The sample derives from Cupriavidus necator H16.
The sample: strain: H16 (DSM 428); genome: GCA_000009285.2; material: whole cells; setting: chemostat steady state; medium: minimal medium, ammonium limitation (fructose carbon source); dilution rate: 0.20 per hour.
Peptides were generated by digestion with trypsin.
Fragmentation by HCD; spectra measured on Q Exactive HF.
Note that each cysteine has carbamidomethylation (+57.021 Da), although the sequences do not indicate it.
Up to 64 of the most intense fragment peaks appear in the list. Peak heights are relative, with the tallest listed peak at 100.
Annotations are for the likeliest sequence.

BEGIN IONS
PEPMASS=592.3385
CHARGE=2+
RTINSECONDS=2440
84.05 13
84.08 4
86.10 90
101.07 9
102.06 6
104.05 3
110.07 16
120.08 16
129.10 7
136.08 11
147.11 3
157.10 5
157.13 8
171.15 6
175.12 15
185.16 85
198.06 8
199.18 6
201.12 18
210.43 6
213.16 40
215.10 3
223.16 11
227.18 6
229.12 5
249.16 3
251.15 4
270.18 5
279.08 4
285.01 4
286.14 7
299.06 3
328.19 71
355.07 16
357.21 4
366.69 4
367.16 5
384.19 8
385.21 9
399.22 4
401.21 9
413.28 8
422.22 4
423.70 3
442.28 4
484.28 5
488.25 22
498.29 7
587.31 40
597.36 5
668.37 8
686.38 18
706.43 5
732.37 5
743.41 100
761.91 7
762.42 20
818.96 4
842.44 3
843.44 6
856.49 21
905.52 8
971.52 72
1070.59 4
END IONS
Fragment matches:
| m/z | ion |
|---|---|
| 743.41 | y7 |
| 86.10 | imm(L/I) |
| 185.16 | a2 |
| 971.52 | y9 |
| 328.19 | b3 |
| 587.31 | y5 |
| 213.16 | b2 |
| 488.25 | y4 |
| 856.49 | y8 |
| 686.38 | y6 |
| 201.12 | int(DI-CO) |
| 175.12 | y1 |
| 84.05 | imm(E-H2O) |
| 401.21 | y3 |
| 385.21 | int(VDIG) |
| 668.37 | y6-H2O |
| 384.19 | y3-NH3 |
| 286.14 | int(DIG) |
| 129.10 | int(GV-CO) |
| 498.29 | b5 |
| 102.06 | imm(E) |
| 229.12 | int(DI) |
| 157.10 | int(GV) |
| 270.18 | int(IGV) |
| 597.36 | b6 |
| 1070.59 | y10 |
| 215.10 | int(VD) |
Candidates, best first:
#1 LVDIGVVSPER, near certain
Modified residues: none; Elemental formula: C52H90N14O17; Monoisotopic mass: 1182.6608 Da; Error: +1.4 ppm; Backbone bonds with an ion: 9 of 10; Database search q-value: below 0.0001; Taxon: Cupriavidus necator; Precursor neutral mass: 1182.662 Da; Order taken from the database: P9-E10